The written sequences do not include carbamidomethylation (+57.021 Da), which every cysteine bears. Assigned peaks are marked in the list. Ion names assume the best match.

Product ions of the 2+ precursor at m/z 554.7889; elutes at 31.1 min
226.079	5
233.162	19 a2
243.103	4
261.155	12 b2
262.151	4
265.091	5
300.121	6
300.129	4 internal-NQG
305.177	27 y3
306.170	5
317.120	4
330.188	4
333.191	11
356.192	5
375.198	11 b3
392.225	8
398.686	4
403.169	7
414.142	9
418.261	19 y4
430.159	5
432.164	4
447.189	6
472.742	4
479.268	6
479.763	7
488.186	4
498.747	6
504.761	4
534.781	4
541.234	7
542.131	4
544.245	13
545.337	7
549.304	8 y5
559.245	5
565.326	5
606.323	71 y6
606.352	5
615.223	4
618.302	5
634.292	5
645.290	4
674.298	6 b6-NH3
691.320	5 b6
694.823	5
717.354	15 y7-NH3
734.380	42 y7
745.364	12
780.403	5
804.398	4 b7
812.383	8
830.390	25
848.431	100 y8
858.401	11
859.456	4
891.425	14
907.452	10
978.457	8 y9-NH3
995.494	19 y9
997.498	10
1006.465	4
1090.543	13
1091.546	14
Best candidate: LFNQGMITGK - 99%
Modified residues: none
Chemical formula: C49H81N13O14S
Calculated mass: 1107.5747 Da
Share of listed intensity explained: 53%
Backbone bonds with an ion: 7 of 9
Measured neutral mass: 1107.563 Da
Order not shown by the fragments: T8-K10

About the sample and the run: Proteins were cut into peptides with trypsin.